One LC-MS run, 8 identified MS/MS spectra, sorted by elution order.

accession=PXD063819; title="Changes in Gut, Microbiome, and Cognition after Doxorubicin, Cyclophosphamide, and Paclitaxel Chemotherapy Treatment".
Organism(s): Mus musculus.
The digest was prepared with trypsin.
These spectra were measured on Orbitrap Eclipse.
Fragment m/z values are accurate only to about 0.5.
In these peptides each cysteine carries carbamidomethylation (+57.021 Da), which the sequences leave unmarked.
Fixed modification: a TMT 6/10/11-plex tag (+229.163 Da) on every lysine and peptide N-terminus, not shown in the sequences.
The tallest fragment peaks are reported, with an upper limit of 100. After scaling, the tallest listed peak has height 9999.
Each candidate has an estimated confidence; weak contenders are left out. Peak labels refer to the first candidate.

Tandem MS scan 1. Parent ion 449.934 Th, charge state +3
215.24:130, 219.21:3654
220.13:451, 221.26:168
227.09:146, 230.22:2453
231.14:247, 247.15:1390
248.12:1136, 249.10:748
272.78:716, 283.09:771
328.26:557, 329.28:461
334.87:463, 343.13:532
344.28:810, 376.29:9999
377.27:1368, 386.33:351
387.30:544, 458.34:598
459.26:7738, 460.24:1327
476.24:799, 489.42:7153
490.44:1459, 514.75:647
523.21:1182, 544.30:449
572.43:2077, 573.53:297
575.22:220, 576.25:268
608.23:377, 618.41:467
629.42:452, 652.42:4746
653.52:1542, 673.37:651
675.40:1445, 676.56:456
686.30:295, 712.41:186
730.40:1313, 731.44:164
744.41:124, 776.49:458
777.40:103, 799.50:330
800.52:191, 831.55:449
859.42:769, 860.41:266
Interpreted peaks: [(376.29, "y1"), (489.42, "y2"), (618.41, "y3"), (675.40, "y4"), (776.49, "y5"), (344.28, "b1"), (459.26, "b2"), (230.22, "b2²⁺"), (572.43, "b3"), (673.37, "b4"), (730.40, "b5"), (859.42, "b6"), (544.30, "a3"), (377.27, "y1 isotope"), (460.24, "b2 isotope"), (490.44, "y2 isotope"), (573.53, "b3 isotope"), (676.56, "y4 isotope"), (731.44, "b5 isotope"), (777.40, "y5 isotope"), (860.41, "b6 isotope")]
Call: NDITGELK [99%]
Calculated mass: 1346.7811 Da | Intensity explained: 62% | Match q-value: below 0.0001 | Protein's organism: Mus musculus

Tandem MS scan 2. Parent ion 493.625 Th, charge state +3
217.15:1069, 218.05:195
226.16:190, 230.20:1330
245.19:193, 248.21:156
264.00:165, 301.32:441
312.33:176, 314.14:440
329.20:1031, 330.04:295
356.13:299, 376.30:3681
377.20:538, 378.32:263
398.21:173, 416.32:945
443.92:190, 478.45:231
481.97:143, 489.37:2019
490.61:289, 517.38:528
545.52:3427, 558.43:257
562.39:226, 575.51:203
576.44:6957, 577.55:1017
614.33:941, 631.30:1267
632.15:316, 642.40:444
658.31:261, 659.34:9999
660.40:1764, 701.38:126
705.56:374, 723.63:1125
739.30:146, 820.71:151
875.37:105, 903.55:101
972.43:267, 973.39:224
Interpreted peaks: [(376.30, "y1"), (489.37, "y2"), (576.44, "y3"), (723.63, "y4"), (329.20, "b1"), (416.32, "b2"), (545.52, "b3"), (659.34, "b4"), (903.55, "b6"), (558.43, "y3-H2O"), (705.56, "y4-H2O"), (642.40, "b4-NH3"), (301.32, "a1"), (517.38, "a3"), (377.20, "y1 isotope"), (577.55, "y3 isotope"), (660.40, "b4 isotope")]
Call: VSENPFSIK [99%]
Calculated mass: 1477.8546 Da | Intensity explained: 78% | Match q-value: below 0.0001 | Protein's organism: Mus musculus

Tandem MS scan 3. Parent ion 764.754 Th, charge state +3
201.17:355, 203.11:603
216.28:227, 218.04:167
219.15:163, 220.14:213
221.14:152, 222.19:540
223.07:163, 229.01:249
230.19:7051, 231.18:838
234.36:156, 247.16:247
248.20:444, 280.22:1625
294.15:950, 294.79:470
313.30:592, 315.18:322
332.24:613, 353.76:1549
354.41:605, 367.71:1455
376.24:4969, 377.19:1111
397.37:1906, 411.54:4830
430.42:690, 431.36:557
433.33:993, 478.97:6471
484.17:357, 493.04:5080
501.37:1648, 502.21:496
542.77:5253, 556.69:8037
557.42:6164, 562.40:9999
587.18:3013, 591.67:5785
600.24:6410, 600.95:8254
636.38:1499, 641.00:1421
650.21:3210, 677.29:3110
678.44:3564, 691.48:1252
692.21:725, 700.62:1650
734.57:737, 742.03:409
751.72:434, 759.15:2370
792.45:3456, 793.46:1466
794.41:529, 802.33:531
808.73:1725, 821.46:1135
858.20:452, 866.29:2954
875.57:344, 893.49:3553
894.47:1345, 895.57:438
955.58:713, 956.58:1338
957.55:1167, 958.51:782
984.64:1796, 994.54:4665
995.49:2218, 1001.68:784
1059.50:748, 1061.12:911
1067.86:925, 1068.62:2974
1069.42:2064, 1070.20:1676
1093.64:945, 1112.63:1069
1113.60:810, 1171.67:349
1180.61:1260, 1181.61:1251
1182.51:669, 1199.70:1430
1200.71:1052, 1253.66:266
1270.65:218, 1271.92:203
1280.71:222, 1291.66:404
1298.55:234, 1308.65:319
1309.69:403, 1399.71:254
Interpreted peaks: [(376.24, "y1"), (562.40, "y2"), (677.29, "y3"), (792.45, "y4"), (893.49, "y5"), (994.54, "y6"), (1093.64, "y7"), (1180.61, "y8"), (1308.65, "y9"), (294.15, "b1²⁺"), (734.57, "b2"), (367.71, "b2²⁺"), (821.46, "b3"), (411.54, "b3²⁺"), (984.64, "b4"), (493.04, "b4²⁺"), (1112.63, "b5"), (1199.70, "b6"), (600.24, "b6²⁺"), (650.21, "b7²⁺"), (1399.71, "b8"), (700.62, "b8²⁺"), (808.73, "b10²⁺"), (866.29, "b11²⁺"), (875.57, "y5-H2O"), (1291.66, "y9-NH3"), (641.00, "b7-H2O²⁺"), (691.48, "b8-H2O²⁺"), (742.03, "b9-H2O²⁺"), (956.58, "a4"), (759.15, "prec-H2O³⁺"), (377.19, "y1 isotope"), (793.46, "y4 isotope"), (894.47, "y5 isotope"), (995.49, "y6 isotope"), (1113.60, "b5 isotope"), (1200.71, "b6 isotope")]
Call: KFSYQSVTTDDWK [99%]
Calculated mass: 2291.2406 Da | Intensity explained: 47% | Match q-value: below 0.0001 | Protein's organism: Mus musculus

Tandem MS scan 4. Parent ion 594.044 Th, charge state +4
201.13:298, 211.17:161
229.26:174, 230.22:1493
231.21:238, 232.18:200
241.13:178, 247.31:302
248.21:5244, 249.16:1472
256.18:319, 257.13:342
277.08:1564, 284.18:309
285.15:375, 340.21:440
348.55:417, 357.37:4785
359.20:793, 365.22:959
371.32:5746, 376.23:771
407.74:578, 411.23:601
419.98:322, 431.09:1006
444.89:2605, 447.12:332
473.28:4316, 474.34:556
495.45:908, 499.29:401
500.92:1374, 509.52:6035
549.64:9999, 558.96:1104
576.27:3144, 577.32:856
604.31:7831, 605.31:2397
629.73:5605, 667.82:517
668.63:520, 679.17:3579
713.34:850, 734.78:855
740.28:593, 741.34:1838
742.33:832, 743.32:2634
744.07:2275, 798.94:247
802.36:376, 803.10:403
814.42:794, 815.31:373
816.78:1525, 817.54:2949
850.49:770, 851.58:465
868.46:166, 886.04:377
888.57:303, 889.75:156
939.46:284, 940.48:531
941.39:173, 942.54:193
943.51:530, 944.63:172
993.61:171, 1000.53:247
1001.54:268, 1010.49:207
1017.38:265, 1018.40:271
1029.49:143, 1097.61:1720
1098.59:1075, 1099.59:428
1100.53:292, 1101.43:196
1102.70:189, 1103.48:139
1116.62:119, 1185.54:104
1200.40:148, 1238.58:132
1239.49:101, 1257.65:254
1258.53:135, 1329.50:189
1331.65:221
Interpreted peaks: [(1116.62, "y10"), (558.96, "y10²⁺"), (1331.65, "y12"), (1001.54, "y19²⁺"), (1257.65, "b11"), (629.73, "b11²⁺"), (743.32, "b14²⁺"), (816.78, "b15²⁺"), (1258.53, "b11 isotope")]
Call: AADMGNPVGQSGLGM[Oxidation]AYLYGR [90%]
Calculated mass: 2372.1456 Da | Intensity explained: 11% | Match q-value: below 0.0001 | Protein's organism: Mus musculus

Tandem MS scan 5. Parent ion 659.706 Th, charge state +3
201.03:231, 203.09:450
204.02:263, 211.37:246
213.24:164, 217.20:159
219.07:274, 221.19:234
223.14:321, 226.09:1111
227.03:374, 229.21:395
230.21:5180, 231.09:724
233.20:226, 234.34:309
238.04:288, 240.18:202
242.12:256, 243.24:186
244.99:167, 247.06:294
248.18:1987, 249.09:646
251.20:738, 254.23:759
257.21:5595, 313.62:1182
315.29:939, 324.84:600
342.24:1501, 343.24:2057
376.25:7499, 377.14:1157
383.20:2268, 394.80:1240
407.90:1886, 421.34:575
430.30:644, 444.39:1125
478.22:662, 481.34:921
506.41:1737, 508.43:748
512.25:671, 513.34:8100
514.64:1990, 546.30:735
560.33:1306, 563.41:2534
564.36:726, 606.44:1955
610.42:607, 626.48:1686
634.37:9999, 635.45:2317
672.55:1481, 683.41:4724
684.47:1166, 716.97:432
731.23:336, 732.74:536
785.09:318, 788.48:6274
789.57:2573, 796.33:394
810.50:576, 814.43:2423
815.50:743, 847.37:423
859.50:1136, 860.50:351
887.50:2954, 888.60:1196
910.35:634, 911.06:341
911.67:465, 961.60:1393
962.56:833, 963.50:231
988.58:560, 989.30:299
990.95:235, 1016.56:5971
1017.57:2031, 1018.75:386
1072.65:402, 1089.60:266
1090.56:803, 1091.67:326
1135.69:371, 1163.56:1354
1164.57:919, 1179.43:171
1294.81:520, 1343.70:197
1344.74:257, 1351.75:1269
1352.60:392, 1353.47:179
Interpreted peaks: [(376.25, "y1"), (513.34, "y2"), (257.21, "y2²⁺"), (626.48, "y3"), (313.62, "y3²⁺"), (683.41, "y4"), (342.24, "y4²⁺"), (814.43, "y5"), (407.90, "y5²⁺"), (961.60, "y6"), (481.34, "y6²⁺"), (1090.56, "y7"), (1343.70, "y10"), (672.55, "y10²⁺"), (343.24, "b1"), (506.41, "b2"), (563.41, "b3"), (634.37, "b4"), (788.48, "b6"), (394.80, "b6²⁺"), (887.50, "b7"), (444.39, "b7²⁺"), (1016.56, "b8"), (1163.56, "b9"), (1294.81, "b10"), (1351.75, "b11"), (315.29, "a1"), (377.14, "y1 isotope"), (564.36, "b3 isotope"), (635.45, "b4 isotope"), (684.47, "y4 isotope"), (789.57, "b6 isotope"), (815.50, "y5 isotope"), (888.60, "b7 isotope"), (962.56, "y6 isotope"), (1017.57, "b8 isotope"), (1091.67, "y7 isotope"), (1164.57, "b9 isotope"), (1352.60, "b11 isotope")]
Call: LYGAPGVEFMGLHK [99%]
Calculated mass: 1976.0959 Da | Intensity explained: 71% | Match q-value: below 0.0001 | Protein's organism: Mus musculus

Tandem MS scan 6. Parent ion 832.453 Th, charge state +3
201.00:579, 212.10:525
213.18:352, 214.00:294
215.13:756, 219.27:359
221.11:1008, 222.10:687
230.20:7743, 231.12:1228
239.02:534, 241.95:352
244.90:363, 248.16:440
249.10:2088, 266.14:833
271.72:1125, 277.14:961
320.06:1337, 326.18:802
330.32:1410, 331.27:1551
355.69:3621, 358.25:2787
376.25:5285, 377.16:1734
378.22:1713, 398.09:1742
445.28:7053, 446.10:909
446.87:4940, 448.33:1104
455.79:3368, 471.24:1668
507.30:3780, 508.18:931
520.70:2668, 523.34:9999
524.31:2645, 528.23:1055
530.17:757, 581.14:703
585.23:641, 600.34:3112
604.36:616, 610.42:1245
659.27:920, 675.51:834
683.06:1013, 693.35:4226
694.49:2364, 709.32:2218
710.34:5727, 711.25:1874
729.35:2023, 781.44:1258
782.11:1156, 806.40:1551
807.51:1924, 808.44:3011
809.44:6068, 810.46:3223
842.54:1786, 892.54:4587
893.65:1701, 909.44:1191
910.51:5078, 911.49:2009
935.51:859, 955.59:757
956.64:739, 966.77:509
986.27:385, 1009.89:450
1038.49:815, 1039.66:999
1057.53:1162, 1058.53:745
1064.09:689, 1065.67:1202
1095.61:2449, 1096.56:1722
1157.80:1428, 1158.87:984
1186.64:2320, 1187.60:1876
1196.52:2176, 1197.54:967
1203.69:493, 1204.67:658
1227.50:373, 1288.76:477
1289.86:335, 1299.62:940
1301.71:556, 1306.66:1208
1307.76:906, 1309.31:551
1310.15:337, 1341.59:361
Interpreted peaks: [(376.25, "y1"), (523.34, "y2"), (693.35, "y4"), (808.44, "y5"), (909.44, "y6"), (1038.49, "y7"), (1095.61, "y8"), (1196.52, "y9"), (331.27, "b1"), (445.28, "b2"), (710.34, "b5"), (355.69, "b5²⁺"), (809.44, "b6"), (910.51, "b7"), (1057.53, "b8"), (1186.64, "b9"), (1299.62, "b10"), (729.35, "b12²⁺"), (358.25, "y1-H2O"), (781.44, "a6"), (377.16, "y1 isotope"), (446.10, "b2 isotope"), (694.49, "y4 isotope"), (711.25, "b5 isotope"), (810.46, "b6 isotope"), (911.49, "b7 isotope"), (1058.53, "b8 isotope"), (1096.56, "y8 isotope"), (1187.60, "b9 isotope"), (1197.54, "y9 isotope")]
Call: TNPPAVTFELTGETDGIFK [99%]
Calculated mass: 2494.3361 Da | Intensity explained: 49% | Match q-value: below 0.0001 | Protein's organism: Mus musculus

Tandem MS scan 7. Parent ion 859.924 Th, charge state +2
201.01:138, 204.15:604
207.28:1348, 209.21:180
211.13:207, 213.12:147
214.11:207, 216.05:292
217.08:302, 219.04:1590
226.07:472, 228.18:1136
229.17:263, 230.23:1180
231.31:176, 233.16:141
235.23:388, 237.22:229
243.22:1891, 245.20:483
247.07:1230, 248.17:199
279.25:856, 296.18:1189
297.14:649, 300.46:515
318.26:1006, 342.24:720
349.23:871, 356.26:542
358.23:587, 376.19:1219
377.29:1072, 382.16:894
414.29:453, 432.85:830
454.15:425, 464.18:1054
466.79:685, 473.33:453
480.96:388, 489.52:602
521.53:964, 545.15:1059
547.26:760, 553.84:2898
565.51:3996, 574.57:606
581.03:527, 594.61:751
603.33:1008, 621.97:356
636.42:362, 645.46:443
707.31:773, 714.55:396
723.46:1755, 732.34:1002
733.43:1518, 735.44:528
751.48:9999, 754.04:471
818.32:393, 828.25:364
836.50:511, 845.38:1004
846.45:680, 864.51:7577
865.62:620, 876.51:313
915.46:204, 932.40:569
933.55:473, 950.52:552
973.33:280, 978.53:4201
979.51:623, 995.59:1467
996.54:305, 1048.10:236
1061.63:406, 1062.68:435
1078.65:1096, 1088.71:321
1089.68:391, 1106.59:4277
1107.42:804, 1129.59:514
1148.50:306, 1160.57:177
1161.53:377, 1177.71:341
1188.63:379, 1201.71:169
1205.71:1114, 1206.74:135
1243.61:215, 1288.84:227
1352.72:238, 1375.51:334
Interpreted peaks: [(296.18, "y2"), (377.29, "b1"), (464.18, "b2"), (565.51, "b3"), (751.48, "b4"), (864.51, "b5"), (978.53, "b6"), (1106.59, "b7"), (1205.71, "b8"), (1352.72, "b9"), (547.26, "b3-H2O"), (733.43, "b4-H2O"), (1088.71, "b7-H2O"), (1089.68, "b7-NH3"), (1188.63, "b8-NH3"), (723.46, "a4"), (836.50, "a5"), (1078.65, "a7"), (1177.71, "a8"), (349.23, "y3-H2O or a1"), (865.62, "b5 isotope"), (979.51, "b6 isotope"), (1107.42, "b7 isotope"), (1206.74, "b8 isotope")]
Call: FSTWINQVM[Oxidation]AYN [99%]
Calculated mass: 1717.8337 Da | Intensity explained: 49% | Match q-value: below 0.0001 | Protein's organism: Mus musculus

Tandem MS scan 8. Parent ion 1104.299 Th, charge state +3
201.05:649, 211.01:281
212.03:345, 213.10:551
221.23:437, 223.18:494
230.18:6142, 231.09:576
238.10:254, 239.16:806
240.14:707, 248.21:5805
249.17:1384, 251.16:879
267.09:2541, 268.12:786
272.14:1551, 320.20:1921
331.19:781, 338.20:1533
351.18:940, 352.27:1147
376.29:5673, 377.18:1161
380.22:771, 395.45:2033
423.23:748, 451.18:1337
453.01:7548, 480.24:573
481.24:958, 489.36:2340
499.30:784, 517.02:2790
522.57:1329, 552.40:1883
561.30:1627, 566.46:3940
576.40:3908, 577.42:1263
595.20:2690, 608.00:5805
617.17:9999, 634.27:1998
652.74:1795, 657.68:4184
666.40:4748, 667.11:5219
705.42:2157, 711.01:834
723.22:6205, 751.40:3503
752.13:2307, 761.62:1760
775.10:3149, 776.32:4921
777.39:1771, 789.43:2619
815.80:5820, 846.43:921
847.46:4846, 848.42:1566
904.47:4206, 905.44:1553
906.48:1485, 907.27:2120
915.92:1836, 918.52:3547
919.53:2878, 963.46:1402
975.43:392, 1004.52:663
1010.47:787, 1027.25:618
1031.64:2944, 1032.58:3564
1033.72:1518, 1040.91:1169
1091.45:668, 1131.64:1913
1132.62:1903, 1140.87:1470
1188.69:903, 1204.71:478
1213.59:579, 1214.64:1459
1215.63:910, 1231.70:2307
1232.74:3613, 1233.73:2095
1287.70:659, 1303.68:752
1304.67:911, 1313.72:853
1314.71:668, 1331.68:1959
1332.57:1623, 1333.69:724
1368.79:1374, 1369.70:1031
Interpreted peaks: [(376.29, "y1"), (489.36, "y2"), (576.40, "y3"), (705.42, "y4"), (776.32, "y5"), (847.46, "y6"), (918.52, "y7"), (1031.64, "y8"), (1231.70, "y10"), (1368.79, "y11"), (789.43, "b3"), (395.45, "b3²⁺"), (904.47, "b4"), (453.01, "b4²⁺"), (1032.58, "b5"), (517.02, "b5²⁺"), (1131.64, "b6"), (566.46, "b6²⁺"), (1331.68, "b8"), (666.40, "b8²⁺"), (723.22, "b9²⁺"), (751.40, "b10²⁺"), (815.80, "b12²⁺"), (1040.91, "b16²⁺"), (1140.87, "b18²⁺"), (1313.72, "b8-H2O"), (617.17, "b7²⁺ or y17-H2O³⁺"), (1214.64, "b7-H2O or y10-NH3"), (1232.74, "b20²⁺ or b7"), (377.18, "y1 isotope"), (577.42, "y3 isotope"), (777.39, "y5 isotope"), (848.42, "y6 isotope"), (1033.72, "b5 isotope"), (1332.57, "b8 isotope"), (1369.70, "y11 isotope")]
Call: SKDDQVTVIGAGVTLHEALAAAESLK [99%]
Calculated mass: 3309.8753 Da | Intensity explained: 54% | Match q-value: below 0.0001 | Protein's organism: Mus musculus